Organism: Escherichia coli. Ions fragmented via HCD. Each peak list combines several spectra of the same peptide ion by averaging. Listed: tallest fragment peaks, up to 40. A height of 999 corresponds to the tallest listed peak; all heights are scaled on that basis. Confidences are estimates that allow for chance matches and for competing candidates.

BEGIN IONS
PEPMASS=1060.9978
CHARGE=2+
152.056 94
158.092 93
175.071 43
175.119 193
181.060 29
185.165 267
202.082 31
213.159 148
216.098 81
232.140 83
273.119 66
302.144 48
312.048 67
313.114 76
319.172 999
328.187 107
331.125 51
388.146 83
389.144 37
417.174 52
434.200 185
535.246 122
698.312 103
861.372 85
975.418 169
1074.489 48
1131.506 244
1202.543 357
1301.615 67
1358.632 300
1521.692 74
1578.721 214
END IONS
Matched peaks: 175.119 [y1 +R], 232.140 [y2 +G], 319.172 [y3 +S], 434.200 [y4 +N[Deamidated]], 535.246 [y5 +T], 698.312 [y6 +Y], 861.372 [y7 +Y], 975.418 [y8 +N], 1074.489 [y9 +V], 1131.506 [y10 +G], 1202.543 [y11 +A], 1301.615 [y12 +V], 1358.632 [y13 +G], 1521.692 [y14 +Y], 1578.721 [y15 +G], 213.159 [b2 +LV], 328.187 [b3 +D], 158.092 [y1-17], 302.144 [y3-17], 417.174 [y4-17], 185.165 [a2], 216.098 [int SQ], 273.119 [int SQG], 313.114 [int DSQ-18], 331.125 [int DSQ], 388.146 [int DSQG], 389.144 [int DSQG isotope]
Leading candidate: LVDSQGYGVAGVNYYTN[Deamidated]SGR
Estimated confidence: 0.99
PTMs: deamidation on N17
Molecular formula: C92H137N25O33
Theoretical neutral mass: 2119.9811 Da
Share of listed intensity explained: 94%
Bonds covered: 17 of 19
Residues whose order the peaks leave open: L1-V2, S4-Q5